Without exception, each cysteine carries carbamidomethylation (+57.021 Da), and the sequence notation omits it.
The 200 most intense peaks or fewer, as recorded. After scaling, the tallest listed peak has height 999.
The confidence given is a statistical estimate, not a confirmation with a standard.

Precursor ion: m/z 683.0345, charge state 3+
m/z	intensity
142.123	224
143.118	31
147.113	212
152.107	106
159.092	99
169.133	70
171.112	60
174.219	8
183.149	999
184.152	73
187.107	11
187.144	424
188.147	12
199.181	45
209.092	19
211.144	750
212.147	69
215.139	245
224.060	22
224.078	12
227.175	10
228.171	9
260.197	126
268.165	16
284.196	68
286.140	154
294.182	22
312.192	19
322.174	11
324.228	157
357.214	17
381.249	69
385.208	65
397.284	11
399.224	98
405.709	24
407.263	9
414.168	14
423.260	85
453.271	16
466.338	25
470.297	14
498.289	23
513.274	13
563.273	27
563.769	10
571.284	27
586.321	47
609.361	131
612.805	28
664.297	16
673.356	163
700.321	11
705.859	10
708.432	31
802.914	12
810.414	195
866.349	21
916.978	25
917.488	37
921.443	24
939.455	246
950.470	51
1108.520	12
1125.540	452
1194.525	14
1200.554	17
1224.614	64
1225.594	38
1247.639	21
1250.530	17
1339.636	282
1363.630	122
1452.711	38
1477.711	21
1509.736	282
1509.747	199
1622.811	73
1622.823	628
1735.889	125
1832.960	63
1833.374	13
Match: LTPLLGLDVWEHSYYLK - near certain, 99%
Modified residues: none
Molecular formula: C99H147N21O26
Calculated mass: 2046.0826 Da
Precursor error: -0.5 ppm
Share of listed intensity explained: 82%
Source protein: Superoxide dismutase (sodA, A0A060HP82)
Measured neutral mass: 2046.082 Da
Stretches of unproven order: L1-T2
Fragment matches:
ion	m/z
internal-LG-CO	143.118
y1	147.113
immonium W	159.092
internal-LG	171.112
internal-PL-CO	183.149
internal-PL-CO M+1	184.152
a2	187.144
a2 M+1	188.147
internal-LL-CO	199.181
internal-PL	211.144
internal-PL M+1	212.147
b2	215.139
internal-LL	227.175
y2	260.197
a3	284.196
internal-GLD	286.140
b3-H2O	294.182
b3	312.192
internal-PLL	324.228
internal-PLLG	381.249
internal-GLDV	385.208
internal-LLGL	397.284
internal-LGLD	399.224
y6++	405.709
b4-H2O	407.263
internal-SYY	414.168
y3	423.260
y8++	563.273
y4	586.321
internal-PLLGLD	609.361
y9++	612.805
y5	673.356
y13-H2O++	802.914
y6	810.414
y15++	916.978
y15++ M+1	917.488
y7-H2O	921.443
y7	939.455
y8	1125.540
y9	1224.614
y10	1339.636
y11	1452.711
y12	1509.736
y13	1622.823
y15	1832.960

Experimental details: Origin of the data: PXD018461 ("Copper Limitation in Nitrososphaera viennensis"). The sample under study is from Nitrososphaera viennensis EN76. Recorded for this sample: strain: EN76; material: cells; treatment: copper limitation (TETA chelator); time: 13 days; extract: TRIzol protein extract. For digestion, trypsin was used. Note that the instrument was Q Exactive Plus. Fragment peaks have been charge-reduced to 1+ wherever their charge could be determined.